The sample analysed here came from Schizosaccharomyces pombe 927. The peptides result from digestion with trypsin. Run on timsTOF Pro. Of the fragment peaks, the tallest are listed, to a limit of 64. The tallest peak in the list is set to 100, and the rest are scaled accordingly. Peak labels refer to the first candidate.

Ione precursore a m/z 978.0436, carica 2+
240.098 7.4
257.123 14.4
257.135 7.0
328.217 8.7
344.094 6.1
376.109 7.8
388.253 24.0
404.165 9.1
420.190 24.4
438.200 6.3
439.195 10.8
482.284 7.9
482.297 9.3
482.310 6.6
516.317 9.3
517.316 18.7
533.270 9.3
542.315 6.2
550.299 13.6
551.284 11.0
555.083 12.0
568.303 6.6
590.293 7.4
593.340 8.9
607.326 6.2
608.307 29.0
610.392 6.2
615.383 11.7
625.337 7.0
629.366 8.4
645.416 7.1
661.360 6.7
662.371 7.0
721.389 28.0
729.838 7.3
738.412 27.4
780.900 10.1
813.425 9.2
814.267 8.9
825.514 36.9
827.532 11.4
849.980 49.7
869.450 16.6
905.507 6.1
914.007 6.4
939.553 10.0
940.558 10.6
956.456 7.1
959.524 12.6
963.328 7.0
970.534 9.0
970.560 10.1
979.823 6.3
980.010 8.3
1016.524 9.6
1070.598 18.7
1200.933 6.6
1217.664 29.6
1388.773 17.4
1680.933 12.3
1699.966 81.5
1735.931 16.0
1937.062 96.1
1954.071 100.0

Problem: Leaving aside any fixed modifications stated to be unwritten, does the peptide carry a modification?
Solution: No, there is none to report.

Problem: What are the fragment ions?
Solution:
| m/z | ion |
|---|---|
| 388.253 | y4 |
| 516.317 | y5 |
| 615.383 | y6 |
| 825.514 | y8 |
| 939.553 | y9 |
| 1070.598 | y10 |
| 1217.664 | y11 |
| 849.980 | y16 2+ |
| 914.007 | y17 2+ |
| 257.123 | b2 |
| 568.303 | b5 |
| 738.412 | b7 |
| 1016.524 | b9 |
| 1680.933 | y16-H2O |
| 240.098 | b2-NH3 |
| 438.200 | b4-NH3 |
| 550.299 | b5-H2O |
| 551.284 | b5-NH3 |
| 608.307 | b6-NH3 |
| 721.389 | b7-NH3 |
| 482.297 | int(PTLGI) |
| 629.366 | int(PTLGIF) |
| 940.558 | y9 isotope |

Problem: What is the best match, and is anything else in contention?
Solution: QQPTLGIFMNPLVQGIAK
Reliability: 99%

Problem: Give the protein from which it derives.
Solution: Phosphatidyl-N-methylethanolamine N-methyltransferase (cho1, O74827), residues 73 to 90.